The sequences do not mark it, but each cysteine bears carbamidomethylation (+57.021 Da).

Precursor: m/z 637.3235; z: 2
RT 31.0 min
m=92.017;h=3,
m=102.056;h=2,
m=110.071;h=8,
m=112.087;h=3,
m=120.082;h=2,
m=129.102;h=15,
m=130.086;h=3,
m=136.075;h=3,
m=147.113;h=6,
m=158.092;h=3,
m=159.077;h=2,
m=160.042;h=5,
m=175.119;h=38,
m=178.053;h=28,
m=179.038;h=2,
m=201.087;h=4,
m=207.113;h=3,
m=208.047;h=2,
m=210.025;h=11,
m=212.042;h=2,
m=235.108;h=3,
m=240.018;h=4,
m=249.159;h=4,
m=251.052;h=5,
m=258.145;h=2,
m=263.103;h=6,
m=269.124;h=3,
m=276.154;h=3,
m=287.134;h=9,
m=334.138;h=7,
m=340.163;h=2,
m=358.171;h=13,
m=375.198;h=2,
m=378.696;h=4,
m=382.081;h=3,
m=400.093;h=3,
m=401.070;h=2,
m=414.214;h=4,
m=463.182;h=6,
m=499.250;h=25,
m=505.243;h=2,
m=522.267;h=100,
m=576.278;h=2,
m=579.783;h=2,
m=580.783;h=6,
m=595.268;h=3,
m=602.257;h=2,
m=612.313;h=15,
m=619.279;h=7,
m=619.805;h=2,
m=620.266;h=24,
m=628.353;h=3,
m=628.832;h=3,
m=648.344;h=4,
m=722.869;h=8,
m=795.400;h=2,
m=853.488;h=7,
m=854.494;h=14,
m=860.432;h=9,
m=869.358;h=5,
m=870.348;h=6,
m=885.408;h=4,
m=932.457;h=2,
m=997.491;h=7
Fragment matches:
mz,ion
147.113,y1+
276.154,y2+
860.432,y7+
997.491,y8+
499.250,y8++
580.783,y9++
414.214,b3+
885.408,b7+
129.102,y1-H2O+
130.086,y1-NH3+
258.145,y2-H2O+
249.159,a2+
102.056,imm. E
110.071,imm. H
136.075,imm. Y
Proposed peptide: LYHNEVEIEK
Certainty: 99%
Modified residues: none
Formula: C57H88N14O19
Monoisotopic mass: 1272.6350 Da
Mass error: -2.0 ppm
Intensity explained: 20%
Backbone bonds with an ion: 6 of 9
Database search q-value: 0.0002
Taxon: Homo sapiens
Measured neutral mass: 1272.632 Da
Order not shown by the fragments: N4-E7

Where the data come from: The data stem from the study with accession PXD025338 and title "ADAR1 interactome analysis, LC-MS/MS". The sample was sourced from Homo sapiens. Sample details: strain: HEK-293T; material: cells. Proteins were cut into peptides with trypsin. MS2 spectra: HCD, acquired on Q Exactive.